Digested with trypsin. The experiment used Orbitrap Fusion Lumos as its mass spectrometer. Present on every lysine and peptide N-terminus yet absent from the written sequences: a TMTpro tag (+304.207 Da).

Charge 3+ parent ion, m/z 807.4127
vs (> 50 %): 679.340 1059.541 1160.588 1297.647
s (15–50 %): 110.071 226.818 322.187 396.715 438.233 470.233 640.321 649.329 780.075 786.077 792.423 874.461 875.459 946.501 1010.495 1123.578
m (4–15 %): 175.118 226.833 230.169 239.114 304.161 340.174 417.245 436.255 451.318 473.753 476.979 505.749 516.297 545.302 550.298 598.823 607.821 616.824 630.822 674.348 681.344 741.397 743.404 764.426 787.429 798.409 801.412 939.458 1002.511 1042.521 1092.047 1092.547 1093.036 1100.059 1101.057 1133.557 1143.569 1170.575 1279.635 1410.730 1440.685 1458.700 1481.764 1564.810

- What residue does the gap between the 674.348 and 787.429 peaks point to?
  The gap is 113.081, which matches leucine or isoleucine (L/I), residue mass 113.084.

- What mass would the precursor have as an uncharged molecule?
  2419.216 Da; that is (m/z − 1.00728) times 3.

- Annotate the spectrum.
  - y(1) +R, 175.118
- y(2) +E, 304.161
- y(3) +I, 417.245
- y(4) +Q, 545.302
- y(5) +E, 674.348
- y(6) +L, 787.429
- y(7) +S, 874.461
- y(8) +Q, 1002.511
- y(9) +G, 1059.541
- y(10) +T, 1160.588
- y(11) +H, 1297.647
- y(11)(2+), 649.329
- y(12) +L, 1410.730
- y(13) +A, 1481.764
- b(1) +M, 436.255
- b(2) +N, 550.298
- b(3) +E, 679.340
- b(4) +L, 792.423
- b(5) +M(+15.99), 939.458
- b(6) +A, 1010.495
- b(7) +L, 1123.578
- b(8)(2+) +H, 630.822
- b(9)(2+) +T, 681.344
- y(9)-17, 1042.521
- y(10)-17, 1143.569
- y(11)-18, 1279.635
- y(11)-18(2+), 640.321
- y(14)-64, 1564.810
- b(5)-64, 875.459
- b(6)-64, 946.501
- a(4), 764.426
- p-64(3+), 786.077
- p-18(3+), 801.412
- int HT, 239.114
- int ALH, 322.187
- imm H, 110.071

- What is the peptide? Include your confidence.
  MNELM(+15.99)ALHTGQSLEQIER
Confidence in the match: 0.99
Lower-ranked matches: -